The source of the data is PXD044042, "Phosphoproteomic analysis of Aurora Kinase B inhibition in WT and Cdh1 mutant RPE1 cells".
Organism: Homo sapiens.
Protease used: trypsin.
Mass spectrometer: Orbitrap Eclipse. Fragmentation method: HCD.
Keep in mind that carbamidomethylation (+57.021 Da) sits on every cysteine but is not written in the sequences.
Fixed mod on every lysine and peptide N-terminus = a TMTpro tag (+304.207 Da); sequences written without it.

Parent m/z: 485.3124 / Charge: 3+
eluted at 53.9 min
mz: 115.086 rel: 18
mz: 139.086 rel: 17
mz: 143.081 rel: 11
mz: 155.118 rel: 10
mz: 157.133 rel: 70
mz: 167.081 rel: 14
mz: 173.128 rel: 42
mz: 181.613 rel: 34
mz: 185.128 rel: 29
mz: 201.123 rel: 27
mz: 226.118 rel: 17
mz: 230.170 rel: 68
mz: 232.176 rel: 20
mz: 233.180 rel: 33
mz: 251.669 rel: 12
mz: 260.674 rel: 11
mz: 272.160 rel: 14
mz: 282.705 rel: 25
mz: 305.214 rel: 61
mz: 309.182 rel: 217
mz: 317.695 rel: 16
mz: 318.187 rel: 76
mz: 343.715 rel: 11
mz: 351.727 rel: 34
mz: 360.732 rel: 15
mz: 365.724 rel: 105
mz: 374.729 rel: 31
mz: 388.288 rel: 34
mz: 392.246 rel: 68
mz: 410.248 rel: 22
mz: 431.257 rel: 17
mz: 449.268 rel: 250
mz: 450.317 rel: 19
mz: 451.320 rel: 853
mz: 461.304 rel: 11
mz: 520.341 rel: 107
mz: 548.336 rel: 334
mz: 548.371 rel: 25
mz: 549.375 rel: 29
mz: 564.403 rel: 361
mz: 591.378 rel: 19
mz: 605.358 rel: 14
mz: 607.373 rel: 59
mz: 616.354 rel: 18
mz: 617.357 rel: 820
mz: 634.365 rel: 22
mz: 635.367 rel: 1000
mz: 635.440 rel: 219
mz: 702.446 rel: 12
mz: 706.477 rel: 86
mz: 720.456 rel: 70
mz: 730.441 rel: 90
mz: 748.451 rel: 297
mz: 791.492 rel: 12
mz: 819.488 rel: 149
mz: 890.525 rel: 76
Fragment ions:
451.320,y1+ +K
564.403,y2+ +L
282.705,y2++
635.440,y3+ +A
706.477,y4+ +A
392.246,b1+ +S
449.268,b2+ +G
548.336,b3+ +V
635.367,b4+ +S
748.451,b5+ +L
819.488,b6+ +A
890.525,b7+ +A
431.257,b2-H2O+
617.357,b4-H2O+
730.441,b5-H2O+
520.341,a3+
607.373,a4+
720.456,a5+
791.492,a6+
115.086,AA-CO internal
143.081,AA internal
157.133,LA-CO internal
173.128,SL-CO internal
185.128,LA internal
201.123,SL internal
272.160,SLA internal
305.214,cleaved tag
Peptide candidates:
* SGVSLAALK: secure
Mods: only the fixed ones
Calculated monoisotopic mass: 1452.9161 Da
Bond coverage: 8 of 8
Measured neutral mass: 1452.915 Da